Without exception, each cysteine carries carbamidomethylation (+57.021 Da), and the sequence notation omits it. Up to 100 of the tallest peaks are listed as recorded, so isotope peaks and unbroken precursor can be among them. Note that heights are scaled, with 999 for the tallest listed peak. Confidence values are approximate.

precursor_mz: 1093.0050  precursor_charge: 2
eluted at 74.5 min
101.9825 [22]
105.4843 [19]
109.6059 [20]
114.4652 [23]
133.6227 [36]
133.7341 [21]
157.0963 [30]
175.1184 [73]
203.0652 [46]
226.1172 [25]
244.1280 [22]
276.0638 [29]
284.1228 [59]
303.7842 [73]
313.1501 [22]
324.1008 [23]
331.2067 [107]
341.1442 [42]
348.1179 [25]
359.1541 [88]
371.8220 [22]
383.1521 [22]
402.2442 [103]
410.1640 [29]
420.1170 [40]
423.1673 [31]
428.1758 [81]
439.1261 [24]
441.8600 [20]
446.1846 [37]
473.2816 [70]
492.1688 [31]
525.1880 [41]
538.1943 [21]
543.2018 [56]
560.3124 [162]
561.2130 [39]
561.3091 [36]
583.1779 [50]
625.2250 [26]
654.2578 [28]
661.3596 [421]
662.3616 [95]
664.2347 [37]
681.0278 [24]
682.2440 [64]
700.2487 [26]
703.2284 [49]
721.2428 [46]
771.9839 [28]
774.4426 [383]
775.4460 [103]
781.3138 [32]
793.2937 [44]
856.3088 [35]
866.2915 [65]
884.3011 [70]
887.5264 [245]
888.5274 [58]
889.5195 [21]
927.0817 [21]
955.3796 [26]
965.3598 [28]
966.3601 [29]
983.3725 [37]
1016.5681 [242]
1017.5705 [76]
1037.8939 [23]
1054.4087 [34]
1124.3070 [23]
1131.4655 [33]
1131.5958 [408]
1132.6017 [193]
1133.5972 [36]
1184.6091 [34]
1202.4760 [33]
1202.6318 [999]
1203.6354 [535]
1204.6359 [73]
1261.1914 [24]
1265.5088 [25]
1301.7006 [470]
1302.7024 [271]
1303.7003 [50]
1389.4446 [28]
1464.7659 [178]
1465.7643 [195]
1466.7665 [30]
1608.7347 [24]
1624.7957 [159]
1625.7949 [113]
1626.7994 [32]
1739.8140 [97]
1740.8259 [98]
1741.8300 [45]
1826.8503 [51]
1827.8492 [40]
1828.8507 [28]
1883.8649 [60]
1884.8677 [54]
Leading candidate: N[Deamidated]SVGSDCYVADEIITSAAGVR
Match confidence: 99%
PTMs: deamidation on N1 | Molecular formula: C90H145N25O36S | Calculated monoisotopic mass: 2184.0005 Da | Precursor mass error: -2.3 ppm | Explained intensity: 87% | Backbone bonds with an ion: 18 of 20 | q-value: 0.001 | Stretches of unproven order: N1-S2, G19-V20
Peak annotations:
internal VG: 157.0963
y1: 175.1184
b2: 203.0652
internal SVG-H2O: 226.1172
internal SVG: 244.1280
internal DC: 276.0638
b3-H2O: 284.1228
internal CY: 324.1008
y3: 331.2067
b4-H2O: 341.1442
b4: 359.1541
y4: 402.2442
internal GSDC: 420.1170
internal CYV: 423.1673
b5-H2O: 428.1758
internal DCY: 439.1261
b5: 446.1846
y5: 473.2816
internal DCYV: 538.1943
b6-H2O: 543.2018
y6: 560.3124
b6: 561.2130
y7: 661.3596
y7 iso1: 662.3616
b7-H2O: 703.2284
b7: 721.2428
y8: 774.4426
y8 iso1: 775.4460
a8: 856.3088
b8-H2O: 866.2915
b8: 884.3011
y9: 887.5264
y9 iso1: 888.5274
a9: 955.3796
b9-H2O: 965.3598
b9-H2O iso1: 966.3601
b9: 983.3725
y10: 1016.5681
y10 iso1: 1017.5705
b10: 1054.4087
y11: 1131.5958
y11 iso1: 1132.6017
y11 iso2: 1133.5972
y12: 1202.6318
y12 iso1: 1203.6354
y12 iso2: 1204.6359
y13: 1301.7006
y13 iso1: 1302.7024
y13 iso2: 1303.7003
y14: 1464.7659
y14 iso1: 1465.7643
y14 iso2: 1466.7665
y15: 1624.7957
y15 iso1: 1625.7949
y15 iso2: 1626.7994
y16: 1739.8140
y16 iso1: 1740.8259
y16 iso2: 1741.8300
y17: 1826.8503
y17 iso1: 1827.8492
y17 iso2: 1828.8507
y18: 1883.8649
y18 iso1: 1884.8677

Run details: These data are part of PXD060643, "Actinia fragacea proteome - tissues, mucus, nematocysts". The sample was sourced from Actinia fragacea. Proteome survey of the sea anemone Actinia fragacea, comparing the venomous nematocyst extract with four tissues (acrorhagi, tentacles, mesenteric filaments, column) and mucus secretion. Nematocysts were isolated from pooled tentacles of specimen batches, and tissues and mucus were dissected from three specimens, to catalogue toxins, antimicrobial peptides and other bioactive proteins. Recorded for this sample: extract: SDT buffer protein extract, trypsin digest. Enzyme used for proteolysis: trypsin. Which instrument and fragmentation? Q Exactive HF and HCD.